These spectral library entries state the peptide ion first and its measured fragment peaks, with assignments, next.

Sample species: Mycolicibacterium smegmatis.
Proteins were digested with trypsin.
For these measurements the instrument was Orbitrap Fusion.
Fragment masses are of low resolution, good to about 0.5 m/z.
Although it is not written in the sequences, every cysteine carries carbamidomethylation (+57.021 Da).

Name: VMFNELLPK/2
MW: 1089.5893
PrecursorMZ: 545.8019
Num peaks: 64
120.2 8 F immonium
129.1 8 y1-18
130.1 5
136.0 7
147.1 10 y1
155.2 100
156.1 4
158.1 4
159.1 6
175.1 9
183.1 4
196.2 11
197.1 7
201.2 3
203.2 98 a2
204.1 8
214.2 8
215.2 3
224.1 4
226.2 14 y2-18
227.2 4
229.1 4
231.2 19 b2
243.1 3
244.2 81 y2
245.1 10
251.1 11
262.1 13
279.1 4
306.3 4
329.2 3
339.2 4 y3-18
340.2 3
357.2 40 y3
358.2 7 y3 iso1
374.2 4
391.2 30
392.1 4
453.2 4 y4-17
459.2 10
470.3 17 y4
473.3 5
476.3 5
487.2 10 y8-18(2+)
492.3 5 b4
504.3 27
537.0 11 precursor-18(2+)
589.4 6
599.4 6 y5
600.4 7
617.4 10
618.3 6
621.3 10 b5
635.3 5
681.4 3
713.4 16 y6
736.4 12
737.3 3
849.5 15
850.4 4
860.5 36 y7
861.4 10 y7 iso1
991.6 11 y8
992.6 3 y8 iso1
Conf.: 0.99

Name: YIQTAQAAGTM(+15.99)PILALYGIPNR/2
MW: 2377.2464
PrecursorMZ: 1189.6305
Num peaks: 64
136.1 27
159.0 15
171.1 16
175.1 49 y1
183.1 14
185.2 56
186.2 13
187.1 17
200.3 14
201.1 13
212.1 21
213.2 34
230.1 13
231.1 13
242.2 19
249.2 25 a2
272.2 13 y2-17
277.2 14 b2
300.2 14
301.2 16
326.2 13
354.4 13
361.2 15
369.2 22 y3-17
386.2 100 y3
387.3 21 y3 iso1
403.2 14
405.2 21 b3
431.2 15
432.2 23
443.2 13
488.2 15 b4-18
489.3 14
506.2 14 b4
531.3 19
556.3 23 y5
559.4 13 b5-18
577.2 12 b5
615.3 13
646.3 16
719.4 31 y6
830.4 14 b8-17
832.5 18 y7
835.8 17
903.5 18 y8
921.5 14
937.8 21
938.7 15
988.2 18
1016.5 21 y9
1033.4 13
1043.4 18
1044.3 77
1045.1 32
1090.5 13
1091.7 17
1152.4 13 b11
1157.4 89
1158.1 35
1181.4 18
1226.7 41 y11
1227.7 18 y11 iso1
1263.7 13
1467.8 15
Conf.: 0.99

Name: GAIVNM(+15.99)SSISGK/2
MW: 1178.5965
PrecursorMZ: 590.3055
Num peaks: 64
129.0 46 b2
136.0 70
143.1 27
147.0 19 y1
157.2 19
169.1 22
171.1 19
175.2 66
185.1 25
186.0 15
197.2 16
215.1 48
219.1 26
222.7 15
232.1 27
234.9 23
242.1 100 b3
243.2 24
246.2 16
247.0 26
272.2 88
286.1 19
291.2 21 y3
299.2 21
300.1 19
340.9 25
345.1 19
356.9 20
361.1 16
362.1 22
400.8 19
410.7 18
420.2 18 y8(2+)
437.0 17
444.3 24
452.4 18
453.4 21
475.2 16
491.3 22 y5
510.9 17
552.2 24
561.1 17
563.1 41
566.2 15
577.9 16
588.2 24
628.3 40
661.4 20
663.5 19
680.4 25
681.4 32
712.3 15
736.3 37
775.5 43
776.4 14
784.7 17
787.7 30
824.5 62
825.4 40
839.5 42 y8
852.3 20
873.4 16
937.5 44
938.4 32 y9
Conf.: 0.99

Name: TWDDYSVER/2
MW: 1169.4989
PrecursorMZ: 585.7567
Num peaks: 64
129.1 31
130.1 22
132.1 22
136.2 28 Y immonium
147.1 12
157.1 15 y1-18
158.1 9
159.2 14 W immonium
170.1 8
172.1 5
175.2 27 y1
185.0 10
187.1 31
197.1 6
199.0 5
202.1 5
214.2 4
217.2 7
234.3 7
235.1 17
239.3 5
242.2 9
260.1 81 a2
285.1 8
288.1 25 b2
298.1 7
309.9 5
316.3 6
339.9 5
355.2 4
383.2 5
386.3 4
403.2 9 b3 or y3
404.3 4
427.5 4
436.1 4
453.2 6
455.1 5
463.1 8
481.0 6
490.3 22 y4
511.9 5
527.5 11
529.6 10
534.2 5
538.2 6
540.8 10
639.2 4
648.3 4
653.3 42 y5
654.3 11 y5 iso1
716.5 5
750.3 4
768.3 26 y6 or b6
769.3 15
791.4 4
846.5 6
866.4 5 y7-17
883.4 100 y7
884.3 16 y7 iso1
920.6 9
921.4 5
952.2 4
1080.6 11
Conf.: 0.99